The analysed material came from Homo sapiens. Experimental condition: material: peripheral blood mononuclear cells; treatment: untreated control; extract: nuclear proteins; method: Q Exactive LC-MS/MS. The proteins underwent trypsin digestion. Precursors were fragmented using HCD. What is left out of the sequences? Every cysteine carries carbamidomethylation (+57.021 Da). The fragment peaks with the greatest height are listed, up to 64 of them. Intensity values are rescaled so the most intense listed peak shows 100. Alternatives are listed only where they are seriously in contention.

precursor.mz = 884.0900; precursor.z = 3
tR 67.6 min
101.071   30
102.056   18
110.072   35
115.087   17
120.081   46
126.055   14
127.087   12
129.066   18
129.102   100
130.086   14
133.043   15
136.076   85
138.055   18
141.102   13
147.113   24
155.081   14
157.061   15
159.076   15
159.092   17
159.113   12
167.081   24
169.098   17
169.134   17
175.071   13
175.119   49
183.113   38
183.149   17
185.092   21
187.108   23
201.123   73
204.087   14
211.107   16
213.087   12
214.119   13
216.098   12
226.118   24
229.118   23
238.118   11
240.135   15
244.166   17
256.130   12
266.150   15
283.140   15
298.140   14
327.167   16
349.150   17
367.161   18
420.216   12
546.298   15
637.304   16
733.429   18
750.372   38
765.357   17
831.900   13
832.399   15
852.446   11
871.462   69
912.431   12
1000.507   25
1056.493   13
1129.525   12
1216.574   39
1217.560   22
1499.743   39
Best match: EVSSADNVSVYPSVSEEPVENKER
Confidence in the match: high, 90%
Other contenders: none found
PTMs: none
Chemical formula: C111H176N30O45
Theoretical neutral mass: 2649.2406 Da
Mass error: +2.9 ppm
Bonds covered: 8 of 23
Protein's organism: Homo sapiens
Order not shown by the fragments: E1-V2, S3-V10, P12-V14, S15-E16, P18-E20, N21-E23
Fragment assignments: 102.06 = a1; 136.08 = imm(Y); 175.12 = y1; 201.12 = a2; 211.11 = b2-H2O; 229.12 = b2; 298.14 = b3-H2O; 546.30 = y4; 750.37 = y13++; 831.90 = y14++; 832.40 = y14++ isotope; 871.46 = y7; 1000.51 = y8; 1216.57 = y10; 1499.74 = y13